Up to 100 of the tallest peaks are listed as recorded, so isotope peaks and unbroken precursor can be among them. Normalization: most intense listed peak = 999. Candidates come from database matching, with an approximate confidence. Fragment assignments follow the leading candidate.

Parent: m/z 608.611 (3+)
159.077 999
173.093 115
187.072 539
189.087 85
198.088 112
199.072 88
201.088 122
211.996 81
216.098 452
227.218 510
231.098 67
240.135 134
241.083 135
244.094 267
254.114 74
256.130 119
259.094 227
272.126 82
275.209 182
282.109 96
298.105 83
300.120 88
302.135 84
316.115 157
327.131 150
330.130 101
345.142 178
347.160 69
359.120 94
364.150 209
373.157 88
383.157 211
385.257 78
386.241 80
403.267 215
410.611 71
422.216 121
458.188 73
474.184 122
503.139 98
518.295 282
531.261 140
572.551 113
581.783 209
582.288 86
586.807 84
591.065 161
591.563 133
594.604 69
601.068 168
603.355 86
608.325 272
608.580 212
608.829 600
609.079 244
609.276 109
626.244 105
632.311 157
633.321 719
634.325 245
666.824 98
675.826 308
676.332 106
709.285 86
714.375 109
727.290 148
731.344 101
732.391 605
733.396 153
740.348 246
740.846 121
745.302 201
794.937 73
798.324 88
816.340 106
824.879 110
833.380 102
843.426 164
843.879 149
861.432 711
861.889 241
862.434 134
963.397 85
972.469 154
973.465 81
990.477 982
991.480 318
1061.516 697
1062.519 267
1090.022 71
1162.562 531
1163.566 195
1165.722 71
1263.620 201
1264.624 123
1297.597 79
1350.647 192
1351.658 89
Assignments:
ion	m/z
b2	159.08
internal TA	173.09
internal GE	187.07
internal ST	189.09
b3-H2O	198.09
internal AE	201.09
b3	216.10
internal EE-CO	231.10
internal EE-H2O	241.08
internal DQ	244.09
internal EE	259.09
y2	275.21
internal GEE-H2O	298.11
internal TAE	302.14
internal GEE	316.12
b4-H2O	327.13
internal AEE	330.13
b4	345.14
internal DDQ	359.12
y3-H2O	385.26
y3-NH3	386.24
y3	403.27
y7-H2O++	422.22
internal VDDQ	458.19
b5	474.18
y4	518.30
y9++	531.26
y10++	581.78
y10++ isotope	582.29
y11++	632.31
y5	633.32
y5 isotope	634.33
y12-H2O++	666.82
y12++	675.83
y12++ isotope	676.33
y6-H2O	714.38
y13-H2O++	731.34
y6	732.39
y6 isotope	733.40
y13++	740.35
y13++ isotope	740.85
b8-H2O	745.30
b9-H2O	816.34
y15++	833.38
y7-H2O	843.43
y7	861.43
y16++	861.89
y7 isotope	862.43
b10	963.40
y8-H2O	972.47
y8-H2O isotope	973.47
y8	990.48
y8 isotope	991.48
y9	1061.52
y9 isotope	1062.52
y10	1162.56
y10 isotope	1163.57
y11	1263.62
y11 isotope	1264.62
y12	1350.65
y12 isotope	1351.66
Rank 1: TGGEESTTAEEVDDQKK - 99%
Theoretical neutral mass: 1822.8068 Da; Intensity explained: 73%; Bond coverage: 15 of 16; Protein match: Tyrosine-protein kinase BAZ1B (baz1b, A2BIL7)

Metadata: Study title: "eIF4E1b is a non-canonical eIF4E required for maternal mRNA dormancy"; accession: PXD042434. The sample derives from Danio rerio. Digest: trypsin. Fragmentation mode: HCD.